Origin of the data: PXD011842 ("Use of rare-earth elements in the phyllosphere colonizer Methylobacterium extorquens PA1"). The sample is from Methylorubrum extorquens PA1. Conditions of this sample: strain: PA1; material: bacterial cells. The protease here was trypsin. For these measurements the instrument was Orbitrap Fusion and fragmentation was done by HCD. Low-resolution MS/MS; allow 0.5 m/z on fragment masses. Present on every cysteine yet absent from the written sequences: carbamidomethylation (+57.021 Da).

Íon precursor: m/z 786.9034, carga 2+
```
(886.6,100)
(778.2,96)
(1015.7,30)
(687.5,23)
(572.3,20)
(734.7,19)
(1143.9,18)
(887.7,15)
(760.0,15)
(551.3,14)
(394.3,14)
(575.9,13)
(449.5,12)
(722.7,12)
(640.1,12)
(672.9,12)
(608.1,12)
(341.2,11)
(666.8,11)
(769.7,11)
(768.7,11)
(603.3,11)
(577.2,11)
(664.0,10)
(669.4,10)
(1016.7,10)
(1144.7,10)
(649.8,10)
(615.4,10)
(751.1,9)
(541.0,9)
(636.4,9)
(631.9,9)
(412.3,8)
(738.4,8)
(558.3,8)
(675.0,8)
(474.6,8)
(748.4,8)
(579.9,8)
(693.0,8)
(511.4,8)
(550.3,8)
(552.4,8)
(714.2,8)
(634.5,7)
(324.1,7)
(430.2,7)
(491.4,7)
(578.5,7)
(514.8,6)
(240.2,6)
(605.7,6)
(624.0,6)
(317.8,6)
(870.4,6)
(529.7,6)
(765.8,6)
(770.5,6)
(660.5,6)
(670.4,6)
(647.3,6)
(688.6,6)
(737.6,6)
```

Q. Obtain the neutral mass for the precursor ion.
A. 1571.792 Da, found by subtracting 1.00728 from the m/z and multiplying the difference by 2.

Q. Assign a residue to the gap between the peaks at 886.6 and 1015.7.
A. The spacing of 129.1 matches glutamate (E), whose residue mass is 129.0.

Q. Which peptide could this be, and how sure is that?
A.
1. EQTAKEPSVAQSAAR (confidence 0.99)

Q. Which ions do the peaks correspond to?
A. 886.6 -> y9, 778.2 -> precursor-H2O^2, 1015.7 -> y10, 687.5 -> b6, 1143.9 -> y11, 887.7 -> y9 M+1, 722.7 -> y14^2, 608.1 -> y12^2, 341.2 -> b3-H2O, 669.4 -> b6-H2O, 1016.7 -> y10 M+1, 1144.7 -> y11 M+1, 412.3 -> b4-H2O, 558.3 -> b5, 430.2 -> b4, 240.2 -> b2-H2O, 688.6 -> b6 M+1